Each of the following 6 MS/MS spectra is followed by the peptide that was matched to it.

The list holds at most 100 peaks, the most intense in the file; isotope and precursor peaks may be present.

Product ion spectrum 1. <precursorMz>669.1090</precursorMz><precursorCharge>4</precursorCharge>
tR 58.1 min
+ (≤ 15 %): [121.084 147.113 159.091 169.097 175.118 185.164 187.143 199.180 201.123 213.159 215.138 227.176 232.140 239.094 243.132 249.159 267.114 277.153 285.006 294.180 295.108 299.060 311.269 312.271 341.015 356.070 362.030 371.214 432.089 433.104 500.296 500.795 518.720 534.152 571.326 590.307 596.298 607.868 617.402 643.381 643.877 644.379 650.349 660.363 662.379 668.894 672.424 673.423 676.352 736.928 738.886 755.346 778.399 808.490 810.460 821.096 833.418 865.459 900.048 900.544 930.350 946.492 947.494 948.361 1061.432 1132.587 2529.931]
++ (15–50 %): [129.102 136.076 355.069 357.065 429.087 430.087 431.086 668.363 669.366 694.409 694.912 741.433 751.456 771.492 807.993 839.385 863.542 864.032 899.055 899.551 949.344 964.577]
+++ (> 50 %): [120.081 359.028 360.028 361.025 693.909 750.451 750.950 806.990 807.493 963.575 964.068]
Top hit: [+42.0106]-C[+57.0215]ESDTLEALLLTASERPKPLLFK
Certainty: almost certain
Elemental formula: C119H197N29O38S
Precursor error: -1.0 ppm
Bonds covered: 12 of 22
Protein match: UDP-glucose:glycoprotein glucosyltransferase 1 (UGGT1, Q9NYU2)
Assigned peaks: F immonium (120.08); F immonium isotope (121.08); y1-H2O (129.10); y1 (147.11); y2-NH3 (277.15); y2 (294.18); b4 (534.15); y10++ (607.87); y5 (617.40); y11++ (643.38); y12++ (693.91); y12++ isotope (694.41); y12++ 2nd isotope (694.91); y13++ (750.45); y13++ isotope (750.95); y13++ 2nd isotope (751.46); y14++ (806.99); y14++ isotope (807.49); y14++ 2nd isotope (807.99); y14++ 3rd isotope (808.49); y15++ (863.54); y16++ (899.06); y16++ isotope (899.55); y16++ 2nd isotope (900.05); y16++ 3rd isotope (900.54); b8-H2O (930.35); b8 (948.36); y17++ (963.58); b9 (1061.43)

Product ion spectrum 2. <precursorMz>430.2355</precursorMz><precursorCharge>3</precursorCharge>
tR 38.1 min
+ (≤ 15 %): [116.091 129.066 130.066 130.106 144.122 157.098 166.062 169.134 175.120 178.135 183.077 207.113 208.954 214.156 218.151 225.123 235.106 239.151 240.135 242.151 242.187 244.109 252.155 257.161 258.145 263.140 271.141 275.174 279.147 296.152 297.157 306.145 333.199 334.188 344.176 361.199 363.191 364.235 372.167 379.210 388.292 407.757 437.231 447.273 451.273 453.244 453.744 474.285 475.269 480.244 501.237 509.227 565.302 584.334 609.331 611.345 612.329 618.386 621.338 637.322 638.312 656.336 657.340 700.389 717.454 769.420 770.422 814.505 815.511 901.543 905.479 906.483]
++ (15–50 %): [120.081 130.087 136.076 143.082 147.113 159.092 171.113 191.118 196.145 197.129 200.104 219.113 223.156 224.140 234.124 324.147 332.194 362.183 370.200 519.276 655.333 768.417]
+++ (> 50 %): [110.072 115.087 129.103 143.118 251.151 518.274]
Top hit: AAQLHLHWGQK
Certainty: almost certain
Elemental formula: C59H89N19O14
Precursor error: +0.8 ppm
Bonds covered: 10 of 10
Protein match: Carbonic anhydrase 14 (CA14, Q9ULX7)
Assigned peaks: H immonium (110.07); a2 (115.09); a2 isotope (116.09); y1-H2O (129.10); y1-NH3 (130.09); y1-H2O isotope (130.11); b2 (143.08); y1 (147.11); W immonium (159.09); y2-H2O (257.16); y2-NH3 (258.15); b3 (271.14); y2 (275.17); y3 (332.19); y3 isotope (333.20); internal-LHL (364.24); internal-WGQ (372.17); internal-QLH (379.21); internal-LHW (437.23); y7++ (453.24); y7++ isotope (453.74); internal-HWGQ (509.23); y4 (518.27); y4 isotope (519.28); y9-NH3++ (565.30); y10++ (609.33); y5-NH3 (638.31); y5 (655.33); y5 isotope (656.34); y5 2nd isotope (657.34); y6 (768.42); y6 isotope (769.42); y6 2nd isotope (770.42); y7 (905.48); y7 isotope (906.48)

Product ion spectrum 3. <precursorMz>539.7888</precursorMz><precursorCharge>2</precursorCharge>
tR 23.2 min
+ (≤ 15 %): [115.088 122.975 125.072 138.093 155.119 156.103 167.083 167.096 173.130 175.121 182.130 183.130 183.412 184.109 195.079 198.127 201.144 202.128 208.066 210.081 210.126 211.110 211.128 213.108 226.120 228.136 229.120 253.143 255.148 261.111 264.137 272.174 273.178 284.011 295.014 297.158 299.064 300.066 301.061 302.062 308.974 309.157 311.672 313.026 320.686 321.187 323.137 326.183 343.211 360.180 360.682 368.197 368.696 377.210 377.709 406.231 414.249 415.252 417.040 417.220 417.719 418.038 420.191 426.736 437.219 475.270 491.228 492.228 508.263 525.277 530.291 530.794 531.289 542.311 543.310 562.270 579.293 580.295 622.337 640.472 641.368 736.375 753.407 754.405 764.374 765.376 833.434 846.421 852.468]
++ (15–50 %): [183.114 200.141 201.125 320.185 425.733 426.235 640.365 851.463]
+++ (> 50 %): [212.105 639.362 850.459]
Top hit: Q[+0.9840]VPNPQAAPR
Certainty: highly likely
Elemental formula: C46H75N15O15
Precursor error: +5.9 ppm
Bonds covered: 9 of 9
Protein match: Enhancer of filamentation 1 (NEDD9, Q14511)
Assigned peaks: y1 (175.12); internal-PN-CO (184.11); internal-PQ-CO (198.13); a2 (201.13); a2 isotope (202.13); b2-H2O (211.11); internal-PN (212.11); internal-PN isotope (213.11); internal-PQ (226.12); b2 (229.12); y2-NH3 (255.15); y2 (272.17); y2 isotope (273.18); internal-PQA (297.16); internal-PNP (309.16); y6-NH3++ (311.67); y6++ (320.19); y6++ isotope (320.69); y6++ 2nd isotope (321.19); y3-NH3 (326.18); y3 (343.21); internal-PQAA (368.20); y7++ (377.21); y7++ isotope (377.71); y4 (414.25); y4 isotope (415.25); y8-NH3++ (417.22); y8-NH3++ isotope (417.72); y8++ (425.73); y8++ isotope (426.24); y8++ 2nd isotope (426.74); internal-PNPQ (437.22); y9++ (475.27); y5-NH3 (525.28); y5 (542.31); y5 isotope (543.31); internal-PNPQAA (579.29); internal-PNPQAA isotope (580.30); y6-NH3 (622.34); y6 (639.36); y6 isotope (640.37); y6 2nd isotope (641.37); b7 (736.38); y7 (753.41); y7 isotope (754.41); y8-NH3 (833.43); y8 (850.46); y8 isotope (851.46); y8 2nd isotope (852.47)

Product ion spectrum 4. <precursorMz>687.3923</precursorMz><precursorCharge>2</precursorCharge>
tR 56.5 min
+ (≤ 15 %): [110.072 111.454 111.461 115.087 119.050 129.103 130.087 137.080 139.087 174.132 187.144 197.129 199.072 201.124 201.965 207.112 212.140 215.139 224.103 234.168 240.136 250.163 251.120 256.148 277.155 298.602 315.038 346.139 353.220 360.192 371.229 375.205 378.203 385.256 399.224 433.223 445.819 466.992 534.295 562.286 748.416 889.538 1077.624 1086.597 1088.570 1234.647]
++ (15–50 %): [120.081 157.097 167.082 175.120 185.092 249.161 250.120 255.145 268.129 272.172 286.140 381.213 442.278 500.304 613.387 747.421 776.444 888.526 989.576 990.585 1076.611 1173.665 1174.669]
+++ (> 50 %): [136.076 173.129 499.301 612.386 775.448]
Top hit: SLPSTLYLGGLPR
Certainty: almost certain
Elemental formula: C63H104N16O18
Precursor error: -1.0 ppm
Bonds covered: 11 of 12
Protein match: Carbonic anhydrase 14 (CA14, Q9ULX7)
Assigned peaks: Y immonium (136.08); Y immonium isotope (137.08); internal-PS-CO (157.10); internal-PS-H2O (167.08); a2 (173.13); a2 isotope (174.13); y1 (175.12); internal-PS (185.09); internal-TL-CO (187.14); internal-TL-H2O (197.13); b2 (201.12); internal-TL (215.14); internal-LY-CO (249.16); internal-LY-CO isotope (250.16); y2-NH3 (255.15); y2-NH3 isotope (256.15); internal-PST-H2O (268.13); y2 (272.17); internal-LY (277.16); internal-PST (286.14); internal-TLY-H2O (360.19); internal-TLY (378.20); y3 (385.26); internal-LPST (399.22); y4 (442.28); y5 (499.30); y5 isotope (500.30); internal-PSTLY (562.29); y6 (612.39); y6 isotope (613.39); y7 (775.45); y7 isotope (776.44); y8 (888.53); y9 (989.58); y9 isotope (990.59); y10 (1076.61); y10 isotope (1077.62); y11 (1173.67); y11 isotope (1174.67)

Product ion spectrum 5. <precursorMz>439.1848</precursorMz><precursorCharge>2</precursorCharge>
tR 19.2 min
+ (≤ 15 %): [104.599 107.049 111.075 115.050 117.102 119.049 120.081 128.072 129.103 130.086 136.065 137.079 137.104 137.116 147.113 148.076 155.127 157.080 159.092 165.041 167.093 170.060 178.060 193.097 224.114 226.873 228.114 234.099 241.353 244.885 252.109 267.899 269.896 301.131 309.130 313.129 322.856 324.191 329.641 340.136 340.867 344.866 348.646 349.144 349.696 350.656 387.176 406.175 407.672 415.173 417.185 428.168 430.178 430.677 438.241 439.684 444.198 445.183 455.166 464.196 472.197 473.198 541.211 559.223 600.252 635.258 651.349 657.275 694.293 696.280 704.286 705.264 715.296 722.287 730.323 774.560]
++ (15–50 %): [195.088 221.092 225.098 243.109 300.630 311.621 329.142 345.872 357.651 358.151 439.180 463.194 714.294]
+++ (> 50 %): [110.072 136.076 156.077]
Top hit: YGGHGYSH
Certainty: almost certain
Elemental formula: C39H48N12O12
Precursor error: +4.1 ppm
Bonds covered: 7 of 7
Protein match: N-acetyltaurine hydrolase (PTER, Q96BW5)
Assigned peaks: H immonium (110.07); H immonium isotope (111.08); internal-GG (115.05); Y immonium (136.08); Y immonium isotope (137.08); y1 (156.08); y1 isotope (157.08); internal-GH-CO (167.09); a2 (193.10); internal-GH (195.09); b2 (221.09); y2-H2O (225.10); y2 (243.11); internal-GGH (252.11); y5++ (300.63); y5++ isotope (301.13); b6-H2O++ (309.13); y6++ (329.14); y6++ isotope (329.64); y7-H2O++ (348.65); y7-H2O++ isotope (349.14); y7++ (357.65); internal-HGY (358.15); a4 (387.18); y3 (406.18); b4 (415.17); parent-H2O++ (430.18); parent-H2O++ isotope (430.68); parent++ (439.18); parent++ isotope (439.68); a5 (444.20); y4-H2O (445.18); y4 (463.19); y4 isotope (464.20); b5 (472.20); b5 isotope (473.20); y5 (600.25); b6 (635.26); y6 (657.28); a7 (694.29); y7-H2O (696.28); y7 (714.29); y7 isotope (715.30); b7 (722.29)

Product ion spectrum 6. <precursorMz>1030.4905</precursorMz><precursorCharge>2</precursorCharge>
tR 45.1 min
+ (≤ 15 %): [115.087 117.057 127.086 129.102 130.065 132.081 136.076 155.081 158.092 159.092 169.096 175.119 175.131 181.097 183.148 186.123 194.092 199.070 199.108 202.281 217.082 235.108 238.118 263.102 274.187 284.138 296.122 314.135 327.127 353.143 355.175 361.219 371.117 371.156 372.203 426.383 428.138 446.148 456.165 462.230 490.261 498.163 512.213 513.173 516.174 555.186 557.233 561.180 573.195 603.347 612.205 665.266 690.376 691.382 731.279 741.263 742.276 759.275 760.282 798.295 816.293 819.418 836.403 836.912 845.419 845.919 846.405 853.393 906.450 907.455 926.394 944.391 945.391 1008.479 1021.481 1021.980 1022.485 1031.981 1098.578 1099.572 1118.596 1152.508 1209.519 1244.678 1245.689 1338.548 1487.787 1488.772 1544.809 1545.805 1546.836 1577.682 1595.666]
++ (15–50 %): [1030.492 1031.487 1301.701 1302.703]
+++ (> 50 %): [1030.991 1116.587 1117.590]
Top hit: [+42.0106]-PTDC[+57.0215]GWGKPISESLESVR
Certainty: almost certain
Elemental formula: C88H138N24O31S
Precursor error: -0.8 ppm
Bonds covered: 13 of 17
Protein match: Sperm acrosome membrane-associated protein 1 (SPACA1, Q9HBV2)
Assigned peaks: y1-NH3 (158.09); W immonium (159.09); y1 (175.12); internal-GK (186.12); internal-TD-H2O (199.07); internal-TD (217.08); y2 (274.19); y3 (361.22); internal-WGK (372.20); y4 (490.26); b4-H2O (498.16); b4 (516.17); b5-H2O (555.19); b5 (573.20); y5 (603.35); y6 (690.38); y6 isotope (691.38); a6 (731.28); b6-H2O (741.26); b6 (759.28); b6 isotope (760.28); b7 (816.29); y7 (819.42); y8 (906.45); y8 isotope (907.46); b8 (944.39); b8 isotope (945.39); parent-H2O++ (1021.48); parent-H2O++ isotope (1021.98); parent-H2O++ 2nd isotope (1022.49); parent++ (1030.49); parent++ isotope (1030.99); parent++ 2nd isotope (1031.49); parent++ 3rd isotope (1031.98); y10-H2O (1098.58); y10-H2O isotope (1099.57); y10 (1116.59); y10 isotope (1117.59); y10 2nd isotope (1118.60); y11 (1244.68); y11 isotope (1245.69); y12 (1301.70); y12 isotope (1302.70); y13 (1487.79); y14 (1544.81); y14 isotope (1545.81)

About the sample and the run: Taxonomy: Homo sapiens. Fragmentation mode: HCD.